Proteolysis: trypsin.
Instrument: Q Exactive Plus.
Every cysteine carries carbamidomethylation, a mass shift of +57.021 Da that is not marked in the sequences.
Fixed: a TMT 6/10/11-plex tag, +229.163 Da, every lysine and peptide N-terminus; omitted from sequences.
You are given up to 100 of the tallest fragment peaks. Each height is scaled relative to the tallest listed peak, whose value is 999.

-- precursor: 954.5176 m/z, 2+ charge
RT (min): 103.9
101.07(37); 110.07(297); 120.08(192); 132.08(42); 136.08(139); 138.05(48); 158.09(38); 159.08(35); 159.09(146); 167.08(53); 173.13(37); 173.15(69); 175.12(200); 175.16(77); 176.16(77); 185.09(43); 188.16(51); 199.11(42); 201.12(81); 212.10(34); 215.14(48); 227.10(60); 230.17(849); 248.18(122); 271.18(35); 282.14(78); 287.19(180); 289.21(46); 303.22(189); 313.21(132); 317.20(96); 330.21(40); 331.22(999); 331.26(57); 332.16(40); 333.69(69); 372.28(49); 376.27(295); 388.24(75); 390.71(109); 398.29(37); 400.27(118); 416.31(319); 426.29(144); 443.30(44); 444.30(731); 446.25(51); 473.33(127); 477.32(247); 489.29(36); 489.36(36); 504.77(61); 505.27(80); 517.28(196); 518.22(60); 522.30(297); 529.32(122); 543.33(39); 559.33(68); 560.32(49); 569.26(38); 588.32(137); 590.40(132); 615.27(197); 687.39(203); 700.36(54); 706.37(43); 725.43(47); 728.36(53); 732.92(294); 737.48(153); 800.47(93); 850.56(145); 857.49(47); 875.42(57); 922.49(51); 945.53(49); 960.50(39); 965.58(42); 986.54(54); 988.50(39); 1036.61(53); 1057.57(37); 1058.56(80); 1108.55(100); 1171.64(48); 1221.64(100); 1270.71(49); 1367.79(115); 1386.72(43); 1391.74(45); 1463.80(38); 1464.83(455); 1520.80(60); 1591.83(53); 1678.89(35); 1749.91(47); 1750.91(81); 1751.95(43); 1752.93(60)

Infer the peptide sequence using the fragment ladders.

In neutral form, the 2+ precursor at m/z 954.5176 has a mass of 1907.021 Da.

y ladder (C-terminus first), start = water + proton (19.018):
y1 175.12: +156.10 = R
y(n) 522.30: +347.18 = an unresolved gap
y(n) 922.49: +400.19 = an unresolved gap
y(n) 1108.55: +186.06 = possibly W, or A + D, or E + G (order not shown)
y(n) 1221.64: +113.09 = L/I
y(n) 1391.74: +170.10 = possibly A + V, or G + L/I (order not shown)
y(n) 1520.80: +129.06 = E
y(n) 1591.83: +71.03 = A
Delta (MH+ - last y): 316.20 = S with the terminal +229.16

b ions in order from the N-terminus, measured from a proton (1.007):
b1 317.20: +316.19 = S with the terminal +229.16
b2 388.24: +71.04 = A
b3 517.28: +129.04 = E
b4 588.32: +71.04 = A
b5 687.39: +99.07 = V
b6 800.47: +113.08 = L/I
b7 857.49: +57.02 = G
b8 986.54: +129.05 = E
b9 1057.57: +71.03 = A
b(n) 1386.72: +329.15 = an unresolved gap

Putting the steps together: SAEAVLGEA[gap 329.15][gap 347.18]R. This is not a full sequence. L stands for leucine or isoleucine, which have the same mass.

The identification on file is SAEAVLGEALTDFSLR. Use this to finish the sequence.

LTD weighs 329.159, for the gap of 329.15.
FSL weighs 347.185, for the gap of 347.18.
Whole peptide: calculated 1907.020 Da, measured 1907.021.

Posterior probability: 99%
Ions assigned:
mz,ion
175.12,y1
522.30,y4
922.49,y8
1108.55,y10
1221.64,y11
1391.74,y13
1520.80,y14
1591.83,y15
317.20,b1
388.24,b2
517.28,b3
588.32,b4
687.39,b5
800.47,b6
857.49,b7
986.54,b8
1057.57,b9
1386.72,b12
158.09,y1-NH3
271.18,y2-NH3
505.27,y4-NH3
289.21,a1
489.29,a3
560.32,a4
945.53,parent-H2O^2+
120.08,imm(F)
230.17,tag ion